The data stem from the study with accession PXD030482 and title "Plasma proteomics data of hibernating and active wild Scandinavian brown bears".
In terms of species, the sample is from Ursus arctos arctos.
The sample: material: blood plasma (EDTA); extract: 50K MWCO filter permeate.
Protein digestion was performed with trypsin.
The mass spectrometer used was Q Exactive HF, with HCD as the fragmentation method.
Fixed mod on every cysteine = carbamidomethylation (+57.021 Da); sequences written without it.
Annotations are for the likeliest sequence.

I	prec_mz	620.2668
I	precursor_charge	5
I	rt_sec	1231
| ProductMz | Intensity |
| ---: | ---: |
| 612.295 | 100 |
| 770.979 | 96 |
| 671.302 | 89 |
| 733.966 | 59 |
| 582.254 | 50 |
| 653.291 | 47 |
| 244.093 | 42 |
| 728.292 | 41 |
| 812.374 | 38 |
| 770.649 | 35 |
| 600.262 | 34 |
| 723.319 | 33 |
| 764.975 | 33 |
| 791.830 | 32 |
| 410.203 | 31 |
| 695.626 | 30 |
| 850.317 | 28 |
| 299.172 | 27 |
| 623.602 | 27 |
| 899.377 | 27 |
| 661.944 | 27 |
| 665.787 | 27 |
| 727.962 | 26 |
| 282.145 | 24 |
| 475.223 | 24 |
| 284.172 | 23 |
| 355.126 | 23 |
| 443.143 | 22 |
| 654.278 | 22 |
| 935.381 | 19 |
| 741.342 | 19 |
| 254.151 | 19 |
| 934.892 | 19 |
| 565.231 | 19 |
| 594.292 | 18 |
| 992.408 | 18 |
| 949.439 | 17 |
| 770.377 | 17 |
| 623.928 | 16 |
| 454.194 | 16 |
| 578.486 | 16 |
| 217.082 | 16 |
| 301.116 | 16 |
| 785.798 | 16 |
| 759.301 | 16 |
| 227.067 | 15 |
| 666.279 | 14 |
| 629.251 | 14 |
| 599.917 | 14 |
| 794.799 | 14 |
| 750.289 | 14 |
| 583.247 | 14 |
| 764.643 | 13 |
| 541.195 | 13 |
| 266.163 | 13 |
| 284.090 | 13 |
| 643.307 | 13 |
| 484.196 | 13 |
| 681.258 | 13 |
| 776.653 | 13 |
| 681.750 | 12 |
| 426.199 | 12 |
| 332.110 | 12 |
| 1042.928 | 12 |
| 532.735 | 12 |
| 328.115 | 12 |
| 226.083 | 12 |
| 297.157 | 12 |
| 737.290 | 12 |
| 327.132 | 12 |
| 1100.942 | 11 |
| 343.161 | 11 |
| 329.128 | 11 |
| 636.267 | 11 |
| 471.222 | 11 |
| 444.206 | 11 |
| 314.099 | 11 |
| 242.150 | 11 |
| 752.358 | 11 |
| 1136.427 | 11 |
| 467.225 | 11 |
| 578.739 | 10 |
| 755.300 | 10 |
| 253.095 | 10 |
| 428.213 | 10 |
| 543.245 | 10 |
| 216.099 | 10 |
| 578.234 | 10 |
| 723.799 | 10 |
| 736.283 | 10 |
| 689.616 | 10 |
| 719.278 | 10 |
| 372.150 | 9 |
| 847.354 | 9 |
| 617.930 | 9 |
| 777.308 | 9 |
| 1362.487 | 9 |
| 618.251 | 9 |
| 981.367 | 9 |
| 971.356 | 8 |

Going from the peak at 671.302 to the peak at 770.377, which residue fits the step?
The gap amounts to 99.075; the matching residue is valine (V) at residue mass 99.068.

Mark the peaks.
284.172 [y(2)]; 444.206 [y(3)]; 612.295 [y(5)]; 741.342 [y(6)]; 812.374 [y(7)]; 949.439 [y(8)]; 475.223 [y(8)^2]; 532.735 [y(9)^2]; 665.787 [y(11)^2]; 791.830 [y(13)^2]; 899.377 [y(15)^2]; 599.917 [y(15)^3]; 934.892 [y(16)^2]; 623.602 [y(16)^3]; 992.408 [y(17)^2]; 661.944 [y(17)^3]; 1042.928 [y(18)^2]; 695.626 [y(18)^3]; 733.966 [y(19)^3]; 776.653 [y(20)^3]; 428.213 [b(4)]; 600.262 [b(6)]; 671.302 [b(7)]; 770.377 [b(8)]; 266.163 [y(2)-18]; 723.319 [y(6)-18]; 847.354 [y(14)-17^2]; 282.145 [b(3)-18]; 410.203 [b(4)-18]; 467.225 [b(5)-18]; 582.254 [b(6)-18]; 583.247 [b(6)-17]; 653.291 [b(7)-18]; 654.278 [b(7)-17]; 752.358 [b(8)-18]; 643.307 [a(7)]; 216.099 [internal SQ]; 217.082 [internal DT]; 242.150 [internal LQ]; 244.093 [internal QD]; 253.095 [internal HD]; 299.172 [internal GLQ]; 301.116 [internal QGD]; 314.099 [internal DTD-18]; 329.128 [internal PAC]; 332.110 [internal DTD]; 343.161 [internal VQD]

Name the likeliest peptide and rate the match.
EGLQGDAVQDTDASQHDHEDHAEPACHK - 99%

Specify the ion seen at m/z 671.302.
The ion observed at m/z 671.302 is b(7). It represents the first 7 residues (EGLQGDA), charge 1+.

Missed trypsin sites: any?
No, none.